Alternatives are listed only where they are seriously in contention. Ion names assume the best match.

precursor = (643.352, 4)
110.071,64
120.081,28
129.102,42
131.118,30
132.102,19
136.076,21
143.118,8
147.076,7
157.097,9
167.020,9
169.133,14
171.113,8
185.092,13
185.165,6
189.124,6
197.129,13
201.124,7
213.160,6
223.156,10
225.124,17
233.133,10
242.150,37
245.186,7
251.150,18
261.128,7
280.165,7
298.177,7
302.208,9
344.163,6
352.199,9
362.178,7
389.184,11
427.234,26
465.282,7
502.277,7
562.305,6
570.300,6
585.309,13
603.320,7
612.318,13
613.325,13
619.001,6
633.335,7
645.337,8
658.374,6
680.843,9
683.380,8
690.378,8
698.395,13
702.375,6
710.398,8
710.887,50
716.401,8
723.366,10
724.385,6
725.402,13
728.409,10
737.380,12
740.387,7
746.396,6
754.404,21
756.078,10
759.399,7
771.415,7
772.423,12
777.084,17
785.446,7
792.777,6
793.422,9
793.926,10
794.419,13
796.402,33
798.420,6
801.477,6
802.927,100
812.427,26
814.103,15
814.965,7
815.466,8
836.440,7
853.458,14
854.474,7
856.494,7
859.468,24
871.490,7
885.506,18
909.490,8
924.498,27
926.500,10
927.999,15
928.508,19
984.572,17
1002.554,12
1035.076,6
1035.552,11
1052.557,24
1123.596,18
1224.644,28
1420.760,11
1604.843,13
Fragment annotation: imm(H) 110.071, y1 132.102, imm(Y) 136.076, int(PS-CO) 157.097, int(PV-CO) 169.133, int(PS) 185.092, int(PV) 197.129, int(VT) 201.124, int(IH-CO) 223.156, b2-NH3 225.124, int(M(ox)I-CO) 233.133, b2 242.150, y2 245.186, int(IH) 251.150, int(M(ox)I) 261.128, int(LPS-H2O) 280.165, int(LPS) 298.177, int(M(ox)IT-H2O) 344.163, int(TIH) 352.199, int(M(ox)IT) 362.178, b3 389.184, b7(2+) 427.234, int(ITIH) 465.282, y9(2+) 562.305, b5-H2O 585.309, b5 603.320, y16(3+) 619.001, y5 633.335, y18(3+) 690.378, b6-H2O 698.395, y12-NH3(2+) 702.375, y12(2+) 710.887, b6 716.401, y13(2+) 754.404, y20(3+) 777.084, y14-H2O(2+) 793.926, y14-NH3(2+) 794.419, y6 796.402, y14(2+) 802.927, b7-NH3 836.440, b7 853.458, y15(2+) 859.468, y7 924.498, y16(2+) 927.999, y16(2+)+i 928.508, y18(2+) 1035.076, y8 1052.557, y9 1123.596, y10 1224.644, y12 1420.760, y14 1604.843
Possible sequences:
1) LQM(ox)ITIHLPSPVTAQKYRCELL (near certain)
Modifications: oxidation on M3
Monoisotopic mass: 2569.3760 Da
Explained intensity: 62%
Protein match: Elongation factor 2 (EEF2, P13639)
Residues: 351-372
Protein's organism: Homo sapiens
Neutral mass: 2569.379 Da
Residues the ladder does not order: L1-Q2, P11-V12, R18-E20

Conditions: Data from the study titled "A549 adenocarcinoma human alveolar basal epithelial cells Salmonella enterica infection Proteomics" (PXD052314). Organisms in this study: Escherichia coli and Homo sapiens. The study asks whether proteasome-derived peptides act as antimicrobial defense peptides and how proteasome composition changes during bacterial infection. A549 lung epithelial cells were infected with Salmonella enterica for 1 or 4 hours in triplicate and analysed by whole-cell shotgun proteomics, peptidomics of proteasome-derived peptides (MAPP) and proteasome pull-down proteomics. Sample details: strain: A549; material: cells. The peptides were measured without protease digestion. The fragmentation method was HCD, and the measurements were made on Orbitrap Exploris 480.